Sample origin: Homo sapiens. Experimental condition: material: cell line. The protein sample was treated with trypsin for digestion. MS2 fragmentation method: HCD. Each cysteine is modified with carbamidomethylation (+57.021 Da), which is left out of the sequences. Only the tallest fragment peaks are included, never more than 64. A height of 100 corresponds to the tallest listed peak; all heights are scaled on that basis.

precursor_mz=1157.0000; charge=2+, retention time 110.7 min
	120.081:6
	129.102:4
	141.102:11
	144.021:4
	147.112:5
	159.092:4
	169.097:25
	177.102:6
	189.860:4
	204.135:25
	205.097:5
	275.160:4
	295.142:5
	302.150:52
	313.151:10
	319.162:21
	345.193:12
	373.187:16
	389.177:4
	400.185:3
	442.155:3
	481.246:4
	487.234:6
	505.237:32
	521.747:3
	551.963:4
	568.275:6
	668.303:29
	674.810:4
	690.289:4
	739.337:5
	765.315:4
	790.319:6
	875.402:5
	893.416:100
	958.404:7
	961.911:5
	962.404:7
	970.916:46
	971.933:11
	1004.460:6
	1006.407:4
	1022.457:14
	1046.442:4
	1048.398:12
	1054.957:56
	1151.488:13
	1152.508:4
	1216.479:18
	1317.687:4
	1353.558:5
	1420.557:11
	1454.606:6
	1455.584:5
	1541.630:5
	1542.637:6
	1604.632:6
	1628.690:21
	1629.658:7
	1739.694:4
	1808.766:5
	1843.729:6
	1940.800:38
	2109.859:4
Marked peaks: y1 147.112 | y2 204.135 | y3 319.162 | y4 505.237 | y5 668.303 | y6 739.337 | y8 893.416 | y9 1022.457 | y10 1151.488 | y12 1353.558 | y13 1454.606 | y14 1541.630 | y15 1628.690 | y17 1843.729 | y18 1940.800 | y18++ 970.916 | y20++ 1054.957 | b2 205.097 | b3 302.150 | b4 373.187 | b18 1808.766 | b20 2109.859 | y1-H2O 129.102 | y9-H2O 1004.460 | y16-NH3 1739.694 | y18-H2O++ 961.911 | y18-NH3++ 962.404 | y20-NH3++ 1046.442 | a2 177.102 | a4 345.193 | int PA-CO 141.102 | int PA 169.097 | int PSQ-H2O 295.142 | int PSQ 313.151 | int PSQS 400.185 | int PAPSQS 568.275 | int PGAYWN[+0.9840] 690.289 | immonium F 120.081 | immonium W 159.092 | y14 isotope 1542.637
Possible sequences:
  GFPAPSQSSTSDEEPGAYWN[+0.9840]GK (confidence 0.99)
Modified residues: deamidation on N20
Chemical formula: C101H141N25O38
Share of listed intensity explained: 82%
Bond coverage: 17 of 21
Protein's organism: Homo sapiens
Measured neutral mass: 2311.985 Da
Residues whose order the peaks leave open: G1-F2, S6-Q7, S11-D12, P15-G16